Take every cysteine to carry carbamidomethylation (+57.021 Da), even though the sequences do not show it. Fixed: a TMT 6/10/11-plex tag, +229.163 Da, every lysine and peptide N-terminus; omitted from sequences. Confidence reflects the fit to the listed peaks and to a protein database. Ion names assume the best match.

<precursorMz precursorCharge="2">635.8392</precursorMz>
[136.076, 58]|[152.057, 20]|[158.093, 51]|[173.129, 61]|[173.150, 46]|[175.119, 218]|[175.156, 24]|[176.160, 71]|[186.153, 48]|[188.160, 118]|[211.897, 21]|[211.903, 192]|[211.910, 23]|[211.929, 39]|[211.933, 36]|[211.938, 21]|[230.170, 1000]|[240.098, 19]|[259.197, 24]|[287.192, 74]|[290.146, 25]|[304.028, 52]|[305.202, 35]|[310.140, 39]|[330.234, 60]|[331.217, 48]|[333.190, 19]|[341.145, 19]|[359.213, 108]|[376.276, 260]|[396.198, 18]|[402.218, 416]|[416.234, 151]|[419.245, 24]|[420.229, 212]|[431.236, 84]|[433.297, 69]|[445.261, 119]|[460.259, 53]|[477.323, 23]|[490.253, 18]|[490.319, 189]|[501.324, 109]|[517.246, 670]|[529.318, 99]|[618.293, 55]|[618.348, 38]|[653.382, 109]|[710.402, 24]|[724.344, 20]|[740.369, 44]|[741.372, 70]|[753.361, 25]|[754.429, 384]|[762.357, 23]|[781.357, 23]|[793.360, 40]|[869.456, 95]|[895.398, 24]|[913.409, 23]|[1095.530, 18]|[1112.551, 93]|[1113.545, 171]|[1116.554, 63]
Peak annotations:
136.076  imm. Y
230.170  cleaved tag
259.197  a1
287.192  b1
376.276  y1
402.218  b2
433.297  y2
490.319  y3
517.246  b3
618.293  b4
653.382  y4
753.361  a5
754.429  y5
781.357  b5
869.456  y6
895.398  b7
Candidates:
#1 GDN(+0.98)TYGGK, 99%
PTMs: deamidation on N3 | Molecular formula: C49[13C]8H89N11[15N]2O19 | Precursor mass error: +2.5 ppm | Explained intensity: 54% | Backbone bonds with an ion: 7 of 7 | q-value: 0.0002 | Source protein: Sterol carrier protein 2 (Scp2, P32020)

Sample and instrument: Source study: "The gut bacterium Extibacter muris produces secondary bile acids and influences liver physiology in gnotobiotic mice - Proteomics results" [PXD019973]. Organism(s): Mus musculus. Experimental condition: material: liver. Digest: trypsin. Analysis was carried out on Q Exactive HF.